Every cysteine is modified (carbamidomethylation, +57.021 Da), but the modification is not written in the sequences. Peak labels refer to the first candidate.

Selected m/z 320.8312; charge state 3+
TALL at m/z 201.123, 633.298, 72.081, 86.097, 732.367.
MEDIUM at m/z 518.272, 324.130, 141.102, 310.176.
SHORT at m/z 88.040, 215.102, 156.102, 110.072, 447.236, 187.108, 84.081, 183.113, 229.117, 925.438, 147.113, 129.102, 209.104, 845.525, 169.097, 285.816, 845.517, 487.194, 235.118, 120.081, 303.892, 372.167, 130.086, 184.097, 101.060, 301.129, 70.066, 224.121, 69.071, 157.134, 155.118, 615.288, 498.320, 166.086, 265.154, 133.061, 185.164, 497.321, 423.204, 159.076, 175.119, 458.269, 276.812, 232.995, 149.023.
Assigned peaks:
- 147.11: y1 +K
- 310.18: y2 +Y
- 447.24: y3 +H
- 224.12: y3^2+
- 518.27: y4 +A
- 633.30: y5 +D
- 732.37: y6 +V
- 229.12: b2 +DI
- 129.10: y1-18
- 130.09: y1-17
- 615.29: y5-18
- 88.04: a1
- 201.12: a2
- 187.11: int. VD-28
- 209.10: int. AH
- 215.10: int. VD
- 301.13: int. HY
- 324.13: int. DAH
- 372.17: int. AHY
- 487.19: int. DAHY
- 72.08: immonium V
- 84.08: immonium K-17
- 86.10: immonium L/I
- 110.07: immonium H
Matches:
1. DIVDAHYK (very strong, 99%)
Elemental formula: C43H65N11O14 | Error: +0.5 ppm | Matched intensity: 81% | Backbone bonds with an ion: 6 of 7 | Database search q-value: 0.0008 | Measured neutral mass: 959.472 Da | Stretches of unproven order: D1-I2

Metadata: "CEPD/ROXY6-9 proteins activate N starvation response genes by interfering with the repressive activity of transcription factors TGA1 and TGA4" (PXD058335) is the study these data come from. Sample organism: Arabidopsis thaliana. Proximity labeling (TurboID) was used to identify proteins near the glutaredoxin-like protein ROXY9/CEPD in Arabidopsis roots, to understand how CEPDs activate nitrogen starvation response genes through TGA1/TGA4 transcription factors. Roots from UBQ10:HA2-TurboID-ROXY9 lines (cepd quadruple mutant background) and a UBQ10:HA2-TurboID control line, grown under full-nutrition or full-to-low nitrogen transfer regimes, were biotin-labeled in 4 independent experiments. Conditions of this sample: strain: Col-0; material: root; treatment: biotin 150 µM, 1 h; extract: streptavidin pull-down of biotinylated proteins. Enzyme: trypsin. The spectra were recorded on Q Exactive HF. Charge deconvolution was applied to those fragments whose charge was readable.